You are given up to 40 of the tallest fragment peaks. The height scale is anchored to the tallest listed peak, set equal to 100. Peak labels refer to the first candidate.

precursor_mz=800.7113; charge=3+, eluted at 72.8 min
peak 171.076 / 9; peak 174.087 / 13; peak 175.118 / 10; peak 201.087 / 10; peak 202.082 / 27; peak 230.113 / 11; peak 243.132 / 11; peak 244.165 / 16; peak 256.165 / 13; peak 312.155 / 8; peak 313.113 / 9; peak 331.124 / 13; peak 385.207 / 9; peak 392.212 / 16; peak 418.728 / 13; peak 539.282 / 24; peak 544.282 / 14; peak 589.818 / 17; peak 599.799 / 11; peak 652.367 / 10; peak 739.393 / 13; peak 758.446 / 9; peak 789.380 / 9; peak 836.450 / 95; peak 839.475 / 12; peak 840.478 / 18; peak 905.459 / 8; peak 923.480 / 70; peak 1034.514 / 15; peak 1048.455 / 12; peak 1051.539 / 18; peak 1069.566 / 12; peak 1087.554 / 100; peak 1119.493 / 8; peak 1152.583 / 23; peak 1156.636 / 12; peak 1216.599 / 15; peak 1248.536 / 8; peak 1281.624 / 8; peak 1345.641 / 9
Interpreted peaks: 392.212 is y4+ | 539.282 is y5+ +F | 652.367 is y6+ +L | 739.393 is y7+ +S | 836.450 is y8+ +P | 418.728 is y8++ | 923.480 is y9+ +S | 1051.539 is y10+ +Q | 1152.583 is y11+ +T | 1281.624 is y12+ +E | 202.082 is b2+ +NS | 331.124 is b3+ +E | 1048.455 is b10+ | 1119.493 is b11+ +A | 1248.536 is b12+ +E | 905.459 is y9-H2O+ | 1034.514 is y10-NH3+ | 313.113 is b3-H2O+ | 174.087 is a2+ | 201.087 is int(AE) | 230.113 is int(TQ) | 385.207 is int(SPSL)
Top hit: NSESESNKTAAETQSPSLFGSTK
Reliability: 0.99
Formula: C98H158N28O42; Cleavages seen: 12 of 22; Residues the ladder does not order: N1-S2, S4-A10, G20-K23

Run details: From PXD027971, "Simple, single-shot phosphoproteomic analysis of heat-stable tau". The study's record names Macaca mulatta and Rattus norvegicus. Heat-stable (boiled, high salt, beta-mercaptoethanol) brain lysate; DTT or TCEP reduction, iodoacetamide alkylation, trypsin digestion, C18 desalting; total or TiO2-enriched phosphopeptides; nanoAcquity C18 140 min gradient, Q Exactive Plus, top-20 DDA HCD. Sample conditions: material: dorsolateral prefrontal cortex; time: 25.3 years of age; age group: aged; extract: heat-stable fraction, total lysate (unenriched). Proteolysis was carried out with trypsin.